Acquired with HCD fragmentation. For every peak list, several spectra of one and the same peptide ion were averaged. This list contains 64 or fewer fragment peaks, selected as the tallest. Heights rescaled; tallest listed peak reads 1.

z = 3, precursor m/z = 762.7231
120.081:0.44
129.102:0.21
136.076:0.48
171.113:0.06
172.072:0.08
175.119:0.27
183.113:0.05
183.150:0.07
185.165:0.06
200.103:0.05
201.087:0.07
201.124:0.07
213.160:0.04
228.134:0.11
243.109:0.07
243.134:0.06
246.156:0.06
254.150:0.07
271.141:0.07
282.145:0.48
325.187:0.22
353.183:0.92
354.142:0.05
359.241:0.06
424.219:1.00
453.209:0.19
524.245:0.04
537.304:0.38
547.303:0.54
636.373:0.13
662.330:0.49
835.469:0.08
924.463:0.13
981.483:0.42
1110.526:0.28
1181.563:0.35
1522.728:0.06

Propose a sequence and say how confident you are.
1) Q[Gln->pyro-Glu]VAAALVQAGNVAEGYVN[Deamidated]GMLAR: 99%

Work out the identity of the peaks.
[(175.119, "y1"), (246.156, "y2"), (359.241, "y3"), (547.303, "y5"), (662.330, "y6"), (924.463, "y8"), (981.483, "y9"), (1110.526, "y10"), (1181.563, "y11"), (1522.728, "y15"), (282.145, "b3"), (353.183, "b4"), (424.219, "b5"), (537.304, "b6"), (636.373, "b7"), (835.469, "b9"), (183.113, "a2"), (254.150, "a3"), (325.187, "a4"), (171.113, "int(VA)"), (172.072, "int(GN)"), (185.165, "int(LV-28)"), (200.103, "int(QA)"), (201.087, "int(AE)"), (213.160, "int(LV)"), (228.134, "int(VQ)"), (243.109, "int(AGN)"), (271.141, "int(GNV)"), (136.076, "Y immonium")]

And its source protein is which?
Multiphosphoryl transfer protein (fruB, P69811), residues 24 to 46.

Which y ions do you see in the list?
y1, y2, y3, y5, y6, y8, y9, y10, y11 and y15.

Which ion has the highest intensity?
The annotation at m/z 424.219 is b5, which stands for the first 5 residues (QVAAA), charge 1+.